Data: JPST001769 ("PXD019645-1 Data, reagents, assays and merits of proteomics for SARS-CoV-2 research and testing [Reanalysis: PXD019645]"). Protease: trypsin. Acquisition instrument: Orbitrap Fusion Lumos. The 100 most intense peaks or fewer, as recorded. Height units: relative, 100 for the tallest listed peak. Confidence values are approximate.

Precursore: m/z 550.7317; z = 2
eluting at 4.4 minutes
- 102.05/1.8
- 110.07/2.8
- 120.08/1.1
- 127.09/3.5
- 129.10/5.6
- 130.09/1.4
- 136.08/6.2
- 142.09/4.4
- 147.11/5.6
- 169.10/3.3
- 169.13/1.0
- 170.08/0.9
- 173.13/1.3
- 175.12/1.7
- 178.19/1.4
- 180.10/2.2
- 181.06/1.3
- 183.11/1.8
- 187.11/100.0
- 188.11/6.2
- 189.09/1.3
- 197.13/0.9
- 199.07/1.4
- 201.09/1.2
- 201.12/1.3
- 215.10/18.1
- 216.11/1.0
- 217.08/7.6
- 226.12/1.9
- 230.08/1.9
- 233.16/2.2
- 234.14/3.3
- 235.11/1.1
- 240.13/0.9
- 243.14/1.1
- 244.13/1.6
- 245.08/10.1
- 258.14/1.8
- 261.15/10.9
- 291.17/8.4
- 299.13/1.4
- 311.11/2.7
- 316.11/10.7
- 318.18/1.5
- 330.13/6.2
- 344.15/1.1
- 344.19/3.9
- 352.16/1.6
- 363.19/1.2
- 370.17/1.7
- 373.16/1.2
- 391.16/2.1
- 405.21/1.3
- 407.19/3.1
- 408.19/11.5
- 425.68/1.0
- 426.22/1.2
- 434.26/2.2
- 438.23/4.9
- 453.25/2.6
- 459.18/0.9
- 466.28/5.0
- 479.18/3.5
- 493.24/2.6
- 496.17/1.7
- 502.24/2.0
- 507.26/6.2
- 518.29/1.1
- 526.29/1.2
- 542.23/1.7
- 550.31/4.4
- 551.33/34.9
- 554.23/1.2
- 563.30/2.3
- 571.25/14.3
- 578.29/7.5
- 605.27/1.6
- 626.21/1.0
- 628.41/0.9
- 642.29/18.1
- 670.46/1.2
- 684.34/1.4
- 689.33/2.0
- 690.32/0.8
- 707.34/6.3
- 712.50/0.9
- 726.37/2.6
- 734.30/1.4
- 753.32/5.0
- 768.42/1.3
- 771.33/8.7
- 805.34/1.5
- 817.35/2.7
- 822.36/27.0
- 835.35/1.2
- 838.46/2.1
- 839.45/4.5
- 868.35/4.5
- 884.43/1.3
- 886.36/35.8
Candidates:
  DVDEAYM[Oxidation]NK (almost certain, 99%)
Explained intensity: 68%; Neutral mass: 1099.449 Da; Stretches of unproven order: D1-V2
Annotation: imm E = 102.05 | y1-H2O+ = 129.10 | y1-NH3+ = 130.09 | imm Y = 136.08 | y1+ = 147.11 | a2+ = 187.11 | a2+ M+1 = 188.11 | internal-EA = 201.09 | b2+ = 215.10 | b2+ M+1 = 216.11 | internal-DE-CO = 217.08 | internal-AY = 235.11 | y2-H2O+ = 243.14 | y2-NH3+ = 244.13 | internal-DE = 245.08 | y2+ = 261.15 | internal-YM[Oxidation] = 311.11 | internal-DEA = 316.11 | b3+ = 330.13 | y3-CH4SO+ = 344.19 | y3-NH3+ = 391.16 | y3+ = 408.19 | b4+ = 459.18 | internal-DEAY = 479.18 | y4-CH4SO+ = 507.26 | y4-NH3+ = 554.23 | y4+ = 571.25 | y5-CH4SO+ = 578.29 | y5+ = 642.29 | y6-CH4SO+ = 707.34 | y6-H2O+ = 753.32 | y6+ = 771.33 | y7-CH4SO+ = 822.36 | y7-H2O+ = 868.35 | y7+ = 886.36